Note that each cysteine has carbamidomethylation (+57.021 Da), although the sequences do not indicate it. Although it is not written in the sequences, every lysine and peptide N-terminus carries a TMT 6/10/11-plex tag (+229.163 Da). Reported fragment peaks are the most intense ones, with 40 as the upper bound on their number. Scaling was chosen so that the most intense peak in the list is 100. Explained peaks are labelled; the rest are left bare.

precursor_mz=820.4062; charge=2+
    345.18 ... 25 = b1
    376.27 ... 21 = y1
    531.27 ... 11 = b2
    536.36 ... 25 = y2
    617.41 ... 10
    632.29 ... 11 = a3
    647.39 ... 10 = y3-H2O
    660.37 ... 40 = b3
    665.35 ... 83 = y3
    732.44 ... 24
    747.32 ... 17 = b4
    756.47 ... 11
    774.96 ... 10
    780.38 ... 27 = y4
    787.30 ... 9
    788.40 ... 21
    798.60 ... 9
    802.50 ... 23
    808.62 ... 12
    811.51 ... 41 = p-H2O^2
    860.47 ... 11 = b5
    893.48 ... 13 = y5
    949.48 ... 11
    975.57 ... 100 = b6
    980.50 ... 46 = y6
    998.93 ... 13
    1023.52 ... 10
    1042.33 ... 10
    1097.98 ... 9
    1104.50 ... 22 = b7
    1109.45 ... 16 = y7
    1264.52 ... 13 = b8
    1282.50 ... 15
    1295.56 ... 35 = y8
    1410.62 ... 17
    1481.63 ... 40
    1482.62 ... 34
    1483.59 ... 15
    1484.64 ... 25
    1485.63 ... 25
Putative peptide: DWESLDECK - secure
Formula: C65[13C]8H112N14[15N]2O24S; Theoretical neutral mass: 1638.7965 Da; Error: +0.8 ppm; Share of listed intensity explained: 62%; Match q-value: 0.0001; Protein match: Zinc finger protein 195 (ZNF195, O14628); Location: 188-196; Organism: Homo sapiens

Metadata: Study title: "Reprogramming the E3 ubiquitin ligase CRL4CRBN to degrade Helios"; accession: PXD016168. In terms of species, the sample is from Homo sapiens. Experimental condition: run type: fraction series; strain: Jurkat; material: cells; health: T-cell acute lymphoblastic leukemia cell line; time: 4 hours; tmt channels: vehicle (DMSO) x3, ALV1 1 µM, ALV2 1 µM; fraction: 6. The sample was digested using trypsin. Instrument = Orbitrap Fusion Lumos; fragmentation = CID. Low-resolution MS/MS; allow 0.5 m/z on fragment masses.